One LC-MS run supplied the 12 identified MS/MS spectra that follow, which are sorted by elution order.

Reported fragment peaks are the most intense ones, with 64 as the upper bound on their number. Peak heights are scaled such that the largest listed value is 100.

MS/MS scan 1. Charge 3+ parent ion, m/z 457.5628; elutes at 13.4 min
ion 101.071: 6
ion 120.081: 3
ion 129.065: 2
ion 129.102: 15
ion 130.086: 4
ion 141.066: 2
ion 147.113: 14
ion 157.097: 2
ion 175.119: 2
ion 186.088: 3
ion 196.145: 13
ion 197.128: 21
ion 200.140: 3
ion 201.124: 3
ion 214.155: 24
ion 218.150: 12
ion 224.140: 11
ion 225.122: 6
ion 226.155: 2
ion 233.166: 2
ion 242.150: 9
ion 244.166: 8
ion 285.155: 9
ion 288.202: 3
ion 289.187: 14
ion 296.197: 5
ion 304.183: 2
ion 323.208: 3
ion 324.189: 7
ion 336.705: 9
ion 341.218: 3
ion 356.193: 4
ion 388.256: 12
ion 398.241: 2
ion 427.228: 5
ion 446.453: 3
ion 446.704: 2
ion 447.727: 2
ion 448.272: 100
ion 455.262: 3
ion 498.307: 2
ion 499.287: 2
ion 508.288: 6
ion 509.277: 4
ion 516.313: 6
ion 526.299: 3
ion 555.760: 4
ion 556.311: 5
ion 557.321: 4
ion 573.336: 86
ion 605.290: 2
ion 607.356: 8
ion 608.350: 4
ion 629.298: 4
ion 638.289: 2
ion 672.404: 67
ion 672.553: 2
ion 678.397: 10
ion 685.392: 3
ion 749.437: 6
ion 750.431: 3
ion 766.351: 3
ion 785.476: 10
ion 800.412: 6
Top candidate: IFSEKQDNAYR (0.90)
Error: +2.9 ppm
Source protein: Polyphosphate kinase (ppk, F0RIP0)
Ion assignments: imm Q 101.071, imm F 120.081, y1 175.119, a2 233.166, y7²⁺ 447.727, y9²⁺ 555.760, y10²⁺ 629.298, y5 638.289, y6 766.351
Apparently also in the isolation window: QLVGQVAAK/2 at m/z 457.28, with y1 147.113, y2 218.150, b2 242.150, y3 289.187, b3 341.218, y4 388.256, b4 398.241, y5 516.313, b5 526.299, y6 573.336, y7 672.404

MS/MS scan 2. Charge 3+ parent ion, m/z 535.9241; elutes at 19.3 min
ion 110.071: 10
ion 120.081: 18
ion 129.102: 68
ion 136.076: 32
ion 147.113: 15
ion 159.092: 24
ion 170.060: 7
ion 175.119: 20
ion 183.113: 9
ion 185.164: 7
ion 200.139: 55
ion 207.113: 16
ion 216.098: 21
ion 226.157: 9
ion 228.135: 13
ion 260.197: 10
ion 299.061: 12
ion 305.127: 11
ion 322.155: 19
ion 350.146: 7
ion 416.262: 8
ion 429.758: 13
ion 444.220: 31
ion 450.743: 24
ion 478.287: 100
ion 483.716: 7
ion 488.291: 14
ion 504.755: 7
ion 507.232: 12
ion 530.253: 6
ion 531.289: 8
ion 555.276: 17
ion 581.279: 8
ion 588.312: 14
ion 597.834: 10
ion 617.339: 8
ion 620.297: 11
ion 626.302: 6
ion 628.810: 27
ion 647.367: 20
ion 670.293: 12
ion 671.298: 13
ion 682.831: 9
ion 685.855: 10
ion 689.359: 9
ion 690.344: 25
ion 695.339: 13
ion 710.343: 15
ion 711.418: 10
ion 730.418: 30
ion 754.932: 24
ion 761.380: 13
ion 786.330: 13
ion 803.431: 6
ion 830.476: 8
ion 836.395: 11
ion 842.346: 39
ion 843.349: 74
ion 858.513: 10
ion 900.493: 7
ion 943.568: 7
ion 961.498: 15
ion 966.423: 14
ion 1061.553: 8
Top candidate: WYFTANKNHPGDR (0.99)
Error: +1.3 ppm
Source protein: Secreted dipeptidyl-peptidase IV family protein (Celly_0995, F0RE62)
Ion assignments: imm H 110.071, imm F 120.081, imm Y 136.076, imm W 159.092, y1 175.119, a2 322.155, b2 350.146, y4 444.220, y9²⁺ 504.755, prec-NH3³⁺ 530.253, y10²⁺ 555.276, y5 581.279, y11-NH3²⁺ 620.297, y11²⁺ 628.810, y12²⁺ 710.343

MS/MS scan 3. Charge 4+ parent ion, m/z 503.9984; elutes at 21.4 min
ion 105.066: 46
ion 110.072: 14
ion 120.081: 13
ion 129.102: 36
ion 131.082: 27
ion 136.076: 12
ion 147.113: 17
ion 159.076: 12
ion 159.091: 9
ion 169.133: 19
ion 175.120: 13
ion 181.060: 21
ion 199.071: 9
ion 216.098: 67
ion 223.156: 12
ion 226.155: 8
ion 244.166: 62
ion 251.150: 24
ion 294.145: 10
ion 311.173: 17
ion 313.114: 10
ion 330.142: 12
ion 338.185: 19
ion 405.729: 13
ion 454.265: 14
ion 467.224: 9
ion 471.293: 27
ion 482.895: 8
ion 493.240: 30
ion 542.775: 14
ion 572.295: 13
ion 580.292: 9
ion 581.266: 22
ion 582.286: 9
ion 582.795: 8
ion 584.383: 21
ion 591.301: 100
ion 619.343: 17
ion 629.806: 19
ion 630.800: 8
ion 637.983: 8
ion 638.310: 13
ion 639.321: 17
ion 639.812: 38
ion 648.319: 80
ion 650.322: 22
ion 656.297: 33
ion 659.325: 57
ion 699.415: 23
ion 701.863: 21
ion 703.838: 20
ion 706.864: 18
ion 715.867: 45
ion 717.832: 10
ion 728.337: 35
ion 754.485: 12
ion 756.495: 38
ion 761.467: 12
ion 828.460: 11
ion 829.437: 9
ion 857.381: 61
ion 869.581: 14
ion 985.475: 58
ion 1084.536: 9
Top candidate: TGRPEDVDWEEPEKVAR (0.90)
Error: +2.3 ppm
Source protein: Lipoyl synthase (lipA, F0RAN0)
Ion assignments: a2 131.082, b2 159.076, imm W 159.091, y1 175.120, y7-H2O²⁺ 405.729, y9²⁺ 572.295, y10²⁺ 629.806, y16³⁺ 637.983, b6 656.297, y6 699.415, y12-NH3²⁺ 728.337, y7 828.460
Apparently also in the isolation window: SQNPVKEFNEYR/3 at m/z 504.25, with b2 216.098, b3 330.142, y2 338.185, y3 467.224, y4 581.266, y6 857.381, y7 985.475

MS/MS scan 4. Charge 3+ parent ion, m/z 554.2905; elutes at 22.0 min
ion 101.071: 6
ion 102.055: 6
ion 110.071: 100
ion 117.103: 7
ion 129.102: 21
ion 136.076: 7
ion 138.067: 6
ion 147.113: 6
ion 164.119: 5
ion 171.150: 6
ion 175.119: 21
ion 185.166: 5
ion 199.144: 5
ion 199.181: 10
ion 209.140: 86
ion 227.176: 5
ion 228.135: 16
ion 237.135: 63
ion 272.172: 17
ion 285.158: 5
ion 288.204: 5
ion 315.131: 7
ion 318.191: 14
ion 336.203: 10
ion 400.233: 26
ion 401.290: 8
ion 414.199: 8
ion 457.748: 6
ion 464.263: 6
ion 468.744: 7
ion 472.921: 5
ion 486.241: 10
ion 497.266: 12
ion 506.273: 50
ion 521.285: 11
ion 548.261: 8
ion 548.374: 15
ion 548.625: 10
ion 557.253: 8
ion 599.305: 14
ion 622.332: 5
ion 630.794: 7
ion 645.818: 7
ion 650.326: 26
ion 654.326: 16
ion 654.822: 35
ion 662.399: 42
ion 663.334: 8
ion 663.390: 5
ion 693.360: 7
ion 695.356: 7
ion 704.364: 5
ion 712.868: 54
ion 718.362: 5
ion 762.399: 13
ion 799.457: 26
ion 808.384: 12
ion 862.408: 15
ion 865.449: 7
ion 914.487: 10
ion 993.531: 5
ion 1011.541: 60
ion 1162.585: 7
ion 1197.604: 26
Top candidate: HVVQGEPDHNFLLR (0.99)
Error: +0.9 ppm
Source protein: Amidohydrolase 2 (Celly_0418, F0RIC7)
Ion assignments: imm Q 101.071, imm E 102.055, imm H 110.071, int VV-CO 171.150, y1 175.119, int VV 199.144, int LL-CO 199.181, a2 209.140, int LL 227.176, int VQ 228.135, b2 237.135, int VQG 285.158, y2 288.204, int QGE 315.131, b3-H2O 318.191, b3 336.203, y6²⁺ 400.233, y3 401.290, int VQGE 414.199, y7²⁺ 457.748, b4 464.263, y8-H2O²⁺ 497.266, y8²⁺ 506.273, b5 521.285, b10²⁺ 557.253, y10²⁺ 599.305, a6 622.332, b11²⁺ 630.794, b6 650.326, y11-H2O²⁺ 654.326, y11-NH3²⁺ 654.822, y5 662.399, y11²⁺ 663.334, y12²⁺ 712.868, y13²⁺ 762.399, y6 799.457, b8 862.408, y7 914.487, y8-H2O 993.531, y8 1011.541, y10 1197.604

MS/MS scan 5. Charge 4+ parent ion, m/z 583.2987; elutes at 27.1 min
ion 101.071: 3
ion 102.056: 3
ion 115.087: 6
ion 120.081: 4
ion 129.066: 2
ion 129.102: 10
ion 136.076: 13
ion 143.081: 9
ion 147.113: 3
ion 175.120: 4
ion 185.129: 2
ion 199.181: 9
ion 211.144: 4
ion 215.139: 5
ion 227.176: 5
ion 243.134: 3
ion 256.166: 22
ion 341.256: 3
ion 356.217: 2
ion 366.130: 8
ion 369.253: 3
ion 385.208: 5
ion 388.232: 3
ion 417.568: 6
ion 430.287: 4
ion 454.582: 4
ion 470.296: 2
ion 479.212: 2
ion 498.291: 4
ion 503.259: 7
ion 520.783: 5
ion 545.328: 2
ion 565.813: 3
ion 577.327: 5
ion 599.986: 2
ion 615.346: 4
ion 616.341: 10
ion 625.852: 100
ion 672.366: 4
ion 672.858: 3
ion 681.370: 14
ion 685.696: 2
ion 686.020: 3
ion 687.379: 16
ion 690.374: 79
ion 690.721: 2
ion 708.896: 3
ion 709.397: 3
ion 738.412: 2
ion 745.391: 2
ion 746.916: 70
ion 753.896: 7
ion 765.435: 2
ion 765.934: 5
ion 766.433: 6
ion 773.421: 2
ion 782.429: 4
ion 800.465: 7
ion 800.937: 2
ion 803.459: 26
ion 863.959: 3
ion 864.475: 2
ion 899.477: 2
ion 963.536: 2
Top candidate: GAEQFAYEQGFKKENLLTEK (0.90)
Error: +2.9 ppm
Source protein: N(4)-(Beta-N-acetylglucosaminyl)-L-asparaginase (Celly_1845, F0RC34)
Ion assignments: a2 101.071, imm E 102.056, imm F 120.081, b2 129.066, y1-H2O 129.102, imm Y 136.076, y1 147.113, y15³⁺ 599.986, y12-H2O²⁺ 708.896, y12-NH3²⁺ 709.397, y13-H2O²⁺ 773.421, y13²⁺ 782.429, y14²⁺ 863.959, y15²⁺ 899.477

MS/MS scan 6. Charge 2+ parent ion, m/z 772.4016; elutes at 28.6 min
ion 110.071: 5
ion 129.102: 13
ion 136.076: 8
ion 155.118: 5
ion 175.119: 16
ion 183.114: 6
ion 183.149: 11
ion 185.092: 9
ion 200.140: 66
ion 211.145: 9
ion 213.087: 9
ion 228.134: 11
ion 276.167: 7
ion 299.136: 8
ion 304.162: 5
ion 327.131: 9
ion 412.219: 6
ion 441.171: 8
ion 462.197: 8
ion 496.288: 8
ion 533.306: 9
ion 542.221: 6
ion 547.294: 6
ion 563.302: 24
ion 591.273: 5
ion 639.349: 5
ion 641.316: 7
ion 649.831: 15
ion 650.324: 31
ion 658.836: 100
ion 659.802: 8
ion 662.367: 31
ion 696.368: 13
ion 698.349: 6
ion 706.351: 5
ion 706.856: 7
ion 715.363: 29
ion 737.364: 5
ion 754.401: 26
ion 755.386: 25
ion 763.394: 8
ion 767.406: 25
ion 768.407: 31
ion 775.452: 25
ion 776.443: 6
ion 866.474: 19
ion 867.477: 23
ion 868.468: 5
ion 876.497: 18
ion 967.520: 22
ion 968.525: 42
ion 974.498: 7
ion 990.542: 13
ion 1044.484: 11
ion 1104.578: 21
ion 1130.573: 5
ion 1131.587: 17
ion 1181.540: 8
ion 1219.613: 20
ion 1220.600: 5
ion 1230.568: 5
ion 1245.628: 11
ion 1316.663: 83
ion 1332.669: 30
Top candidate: NIPDNNTIVC[+71.0371]LTR (0.90)
Source protein: UDP-glucose 4-epimerase (Celly_2633, F0R9V5)
Ion assignments: y1 175.119, int IP-CO 183.149, int PD-CO 185.092, a2 200.140, int IP 211.145, int PD 213.087, b2 228.134, y2 276.167, int PDN 327.131, int PDNN 441.171, int PDNNT 542.221, y4 563.302, y11-H2O²⁺ 649.831, y11-NH3²⁺ 650.324, y11²⁺ 658.836, y5 662.367, prec-H2O²⁺ 763.394, y6 775.452, y7 876.497, y8 990.542, y9 1104.578, y10 1219.613, y11 1316.663

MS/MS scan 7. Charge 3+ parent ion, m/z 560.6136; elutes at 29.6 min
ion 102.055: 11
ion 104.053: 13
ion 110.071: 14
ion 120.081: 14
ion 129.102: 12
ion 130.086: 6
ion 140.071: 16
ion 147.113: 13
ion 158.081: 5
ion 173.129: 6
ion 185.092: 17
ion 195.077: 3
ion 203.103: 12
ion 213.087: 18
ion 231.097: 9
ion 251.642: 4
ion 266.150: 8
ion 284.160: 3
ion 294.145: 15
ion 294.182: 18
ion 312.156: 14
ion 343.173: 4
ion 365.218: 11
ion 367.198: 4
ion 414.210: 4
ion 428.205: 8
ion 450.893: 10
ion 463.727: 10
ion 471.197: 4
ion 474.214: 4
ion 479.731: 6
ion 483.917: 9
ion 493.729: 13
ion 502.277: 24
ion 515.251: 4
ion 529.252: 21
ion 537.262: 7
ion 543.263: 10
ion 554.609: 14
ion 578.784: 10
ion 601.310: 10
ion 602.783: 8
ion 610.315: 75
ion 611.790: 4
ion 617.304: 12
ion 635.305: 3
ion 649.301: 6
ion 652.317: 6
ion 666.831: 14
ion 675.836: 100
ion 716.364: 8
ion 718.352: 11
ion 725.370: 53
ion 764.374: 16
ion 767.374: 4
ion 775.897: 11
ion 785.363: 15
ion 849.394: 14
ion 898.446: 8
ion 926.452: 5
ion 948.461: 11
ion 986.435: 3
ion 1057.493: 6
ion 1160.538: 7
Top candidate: ETVMGRELFDHAFK (0.99)
Error: +3.1 ppm
Source protein: Putative aminopeptidase (Celly_0601, F0RAP3)
Ion assignments: a1 102.055, imm M 104.053, imm H 110.071, imm F 120.081, y1-H2O 129.102, y1-NH3 130.086, y1 147.113, a2 203.103, b2-H2O 213.087, b2 231.097, y4²⁺ 251.642, y2 294.182, b3-H2O 312.156, int GRE 343.173, y3 365.218, y11³⁺ 450.893, int FDHA 471.197, int MGRE 474.214, y12³⁺ 483.917, y4 502.277, prec-H2O³⁺ 554.609, y10-H2O²⁺ 601.310, y10²⁺ 610.315, y5 617.304, b11-H2O²⁺ 649.301, y11-H2O²⁺ 666.831, y11²⁺ 675.836, y12-H2O²⁺ 716.364, y12²⁺ 725.370, y6 764.374, y13²⁺ 775.897, b7-H2O 785.363, b8-H2O 898.446, b10-H2O 1160.538

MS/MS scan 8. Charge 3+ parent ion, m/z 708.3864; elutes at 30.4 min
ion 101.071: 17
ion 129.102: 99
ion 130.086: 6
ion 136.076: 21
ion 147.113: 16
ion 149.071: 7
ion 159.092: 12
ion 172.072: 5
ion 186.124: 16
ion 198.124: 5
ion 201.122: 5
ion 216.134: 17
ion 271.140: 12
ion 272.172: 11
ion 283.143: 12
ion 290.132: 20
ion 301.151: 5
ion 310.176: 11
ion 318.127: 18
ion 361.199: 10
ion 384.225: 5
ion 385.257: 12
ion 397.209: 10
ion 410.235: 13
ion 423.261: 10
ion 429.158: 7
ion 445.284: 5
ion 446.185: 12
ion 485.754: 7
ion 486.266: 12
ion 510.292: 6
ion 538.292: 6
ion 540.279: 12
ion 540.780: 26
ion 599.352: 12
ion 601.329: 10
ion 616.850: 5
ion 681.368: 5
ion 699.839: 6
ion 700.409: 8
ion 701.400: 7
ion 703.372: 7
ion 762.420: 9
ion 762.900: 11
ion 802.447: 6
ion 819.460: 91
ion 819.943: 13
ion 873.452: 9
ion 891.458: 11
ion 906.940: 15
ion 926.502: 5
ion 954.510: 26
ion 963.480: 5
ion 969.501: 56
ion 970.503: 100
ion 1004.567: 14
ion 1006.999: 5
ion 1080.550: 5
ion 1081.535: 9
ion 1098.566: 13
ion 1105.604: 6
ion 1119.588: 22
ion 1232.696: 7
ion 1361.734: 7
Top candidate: SKGNVLYELDGKPALDLYK (0.99)
Error: +3.0 ppm
Source protein: FIST C domain-containing protein (Celly_1238, F0RGN7)
Ion assignments: y1-H2O 129.102, y1-NH3 130.086, imm Y 136.076, y1 147.113, b2-H2O 198.124, b2 216.134, int GNV 271.140, int DGK 301.151, y2 310.176, int GNVL 384.225, int PALD 397.209, y7²⁺ 410.235, y3 423.261, b5 486.266, int PALDL 510.292, y4 538.292, b6 599.352, y11²⁺ 616.850, y12²⁺ 681.368, b7 762.420, y13²⁺ 762.900, y7 819.460, b8-H2O 873.452, b8 891.458, y17²⁺ 954.510, y9 1004.567, y11 1232.696, y12 1361.734
Apparently also in the isolation window: WMQPGDVTDIPR/2 at m/z 707.84, with y2 272.172, b2 318.127, y3 385.257, b3 446.185, y5 601.329, y9 969.501

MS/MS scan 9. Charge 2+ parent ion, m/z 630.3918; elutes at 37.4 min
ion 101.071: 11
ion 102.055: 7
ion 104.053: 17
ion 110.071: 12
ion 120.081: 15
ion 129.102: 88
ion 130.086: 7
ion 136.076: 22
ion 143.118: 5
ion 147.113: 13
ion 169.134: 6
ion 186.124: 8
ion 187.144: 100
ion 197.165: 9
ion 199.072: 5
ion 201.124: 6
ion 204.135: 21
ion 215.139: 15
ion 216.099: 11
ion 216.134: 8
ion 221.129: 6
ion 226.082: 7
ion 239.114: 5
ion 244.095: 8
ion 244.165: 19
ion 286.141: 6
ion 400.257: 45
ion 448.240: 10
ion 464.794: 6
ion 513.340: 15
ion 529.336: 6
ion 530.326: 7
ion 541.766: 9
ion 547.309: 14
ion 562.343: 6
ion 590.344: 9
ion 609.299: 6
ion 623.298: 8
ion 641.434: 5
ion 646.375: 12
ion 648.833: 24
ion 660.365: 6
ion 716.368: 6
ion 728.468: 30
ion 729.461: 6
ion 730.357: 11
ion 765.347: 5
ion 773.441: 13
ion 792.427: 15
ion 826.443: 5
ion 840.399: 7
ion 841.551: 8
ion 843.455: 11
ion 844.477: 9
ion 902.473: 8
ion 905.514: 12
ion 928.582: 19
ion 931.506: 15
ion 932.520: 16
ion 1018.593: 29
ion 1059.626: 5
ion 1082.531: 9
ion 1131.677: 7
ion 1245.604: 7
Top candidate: KILIFDVLGNK (0.90)
Error: +3.3 ppm
Source protein: Secretion system C-terminal sorting domain-containing protein (Celly_0890, F0RDH4)
Ion assignments: imm F 120.081, y1-H2O 129.102, y1-NH3 130.086, y1 147.113, y5 530.326, y7 792.427, y8 905.514, y9 1018.593, y10 1131.677
Apparently also in the isolation window: NTDKLSLAIGDLVVTEAK/3 at m/z 629.69, with b2 216.099, y4 448.240, y5 547.309, y6 646.375, b8 843.455, y9 931.506

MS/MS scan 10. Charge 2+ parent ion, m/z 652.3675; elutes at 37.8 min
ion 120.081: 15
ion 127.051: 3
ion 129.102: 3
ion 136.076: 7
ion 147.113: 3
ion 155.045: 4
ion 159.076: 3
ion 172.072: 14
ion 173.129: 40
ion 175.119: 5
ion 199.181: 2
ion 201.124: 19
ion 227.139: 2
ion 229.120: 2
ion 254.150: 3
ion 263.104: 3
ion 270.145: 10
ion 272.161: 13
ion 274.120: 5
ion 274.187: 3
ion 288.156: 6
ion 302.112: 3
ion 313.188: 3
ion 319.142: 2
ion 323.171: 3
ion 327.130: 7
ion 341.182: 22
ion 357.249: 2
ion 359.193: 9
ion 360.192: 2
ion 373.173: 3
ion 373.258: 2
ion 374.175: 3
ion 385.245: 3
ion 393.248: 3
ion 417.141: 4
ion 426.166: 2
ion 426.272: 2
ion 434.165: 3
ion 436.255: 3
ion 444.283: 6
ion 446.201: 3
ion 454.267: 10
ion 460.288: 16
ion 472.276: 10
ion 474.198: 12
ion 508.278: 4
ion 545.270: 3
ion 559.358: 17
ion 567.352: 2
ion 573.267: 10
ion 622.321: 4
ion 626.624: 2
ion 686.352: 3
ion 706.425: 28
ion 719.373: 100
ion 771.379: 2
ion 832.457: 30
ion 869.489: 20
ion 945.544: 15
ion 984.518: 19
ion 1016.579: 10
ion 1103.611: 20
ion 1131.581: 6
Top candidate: SLSALIPNDFVK (0.99)
Error: +1.6 ppm
Source protein: Indole-3-glycerol phosphate synthase (trpC, F0RA53)
Ion assignments: imm F 120.081, y1-H2O 129.102, y1 147.113, int SA 159.076, a2 173.129, b2 201.124, int LSA-H2O 254.150, int DF 263.104, b3-H2O 270.145, int LSA 272.161, b3 288.156, int PND 327.130, b4-H2O 341.182, b4 359.193, y6²⁺ 360.192, int LSAL 385.245, y3 393.248, a5 444.283, b5-H2O 454.267, b5 472.276, int PNDF 474.198, y4 508.278, b6-H2O 567.352, int PNDFV 573.267, y5 622.321, y6 719.373, y7 832.457, y8 945.544, y9 1016.579, y10 1103.611

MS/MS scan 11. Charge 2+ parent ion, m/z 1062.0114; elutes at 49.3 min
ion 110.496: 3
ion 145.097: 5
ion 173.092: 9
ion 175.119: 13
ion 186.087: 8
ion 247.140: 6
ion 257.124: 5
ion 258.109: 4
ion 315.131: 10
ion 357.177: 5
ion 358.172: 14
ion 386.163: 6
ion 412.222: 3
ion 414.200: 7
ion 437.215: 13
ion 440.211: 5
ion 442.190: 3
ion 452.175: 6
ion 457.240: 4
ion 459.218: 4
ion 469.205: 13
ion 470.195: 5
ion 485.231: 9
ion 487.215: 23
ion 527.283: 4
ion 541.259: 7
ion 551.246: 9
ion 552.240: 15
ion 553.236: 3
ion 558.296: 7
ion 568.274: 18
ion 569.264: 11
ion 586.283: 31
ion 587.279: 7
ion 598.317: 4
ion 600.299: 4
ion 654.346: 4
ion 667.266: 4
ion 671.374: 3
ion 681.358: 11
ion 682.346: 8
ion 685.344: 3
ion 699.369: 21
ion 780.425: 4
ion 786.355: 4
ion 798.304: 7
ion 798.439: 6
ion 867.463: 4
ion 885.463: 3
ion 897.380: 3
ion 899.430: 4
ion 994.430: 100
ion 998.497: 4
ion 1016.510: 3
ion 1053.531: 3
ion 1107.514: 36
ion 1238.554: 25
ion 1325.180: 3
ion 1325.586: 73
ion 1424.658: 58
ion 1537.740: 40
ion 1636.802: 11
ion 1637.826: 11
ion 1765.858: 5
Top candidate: TAGQEVIVSMLPVMDDFDR (0.99)
Error: +0.4 ppm
Source protein: Protein GrpE (grpE, F0RHR0)
Ion assignments: a2 145.097, b2 173.092, y1 175.119, int GQ 186.087, int AGQ 257.124, int QE 258.109, int GQE 315.131, int QEV 357.177, b4 358.172, int GQEV 414.200, y3 437.215, a5 459.218, b5-H2O 469.205, b5 487.215, y4 552.240, b6-H2O 568.274, b6 586.283, y5 667.266, a7 671.374, b7-H2O 681.358, b7-NH3 682.346, b7 699.369, b8-H2O 780.425, y6 798.304, b8 798.439, b9-H2O 867.463, b9 885.463, y7 897.380, y8 994.430, b10-H2O 998.497, b10 1016.510, y9 1107.514, y10 1238.554, y11 1325.586, y12 1424.658, y13 1537.740, y14 1636.802, y15 1765.858

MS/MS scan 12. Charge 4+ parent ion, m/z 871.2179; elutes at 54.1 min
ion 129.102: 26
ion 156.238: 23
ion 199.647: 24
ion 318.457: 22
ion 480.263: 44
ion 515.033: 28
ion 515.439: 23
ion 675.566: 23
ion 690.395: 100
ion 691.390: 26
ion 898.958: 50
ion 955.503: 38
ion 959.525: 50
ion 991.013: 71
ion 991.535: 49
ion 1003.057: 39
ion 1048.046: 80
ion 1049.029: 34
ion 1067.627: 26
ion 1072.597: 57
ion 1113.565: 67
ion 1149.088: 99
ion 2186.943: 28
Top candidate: SLKPTVFADLIAMNALYRPGPMEYIPSFIAR (0.90)
Error: +3.5 ppm
Source protein: DNA polymerase III subunit alpha (Celly_1702, F0RAX0)
Ion assignments: b9²⁺ 480.263, y6 690.395, y15²⁺ 898.958, y16²⁺ 955.503, b9 959.525, y17²⁺ 991.013, b18²⁺ 1003.057, y18²⁺ 1048.046, b10 1072.597, y19²⁺ 1113.565, y20²⁺ 1149.088

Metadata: Organisms in this study: Cellulophaga lytica and Pseudosulfitobacter pseudonitzschiae. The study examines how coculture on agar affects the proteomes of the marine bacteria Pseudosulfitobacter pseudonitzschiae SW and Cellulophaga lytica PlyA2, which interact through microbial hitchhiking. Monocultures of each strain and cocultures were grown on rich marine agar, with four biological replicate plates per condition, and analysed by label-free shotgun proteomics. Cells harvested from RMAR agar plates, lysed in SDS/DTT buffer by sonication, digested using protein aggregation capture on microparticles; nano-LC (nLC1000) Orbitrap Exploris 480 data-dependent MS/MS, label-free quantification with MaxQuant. Enzyme: trypsin. Acquisition: HCD on Orbitrap Exploris 480.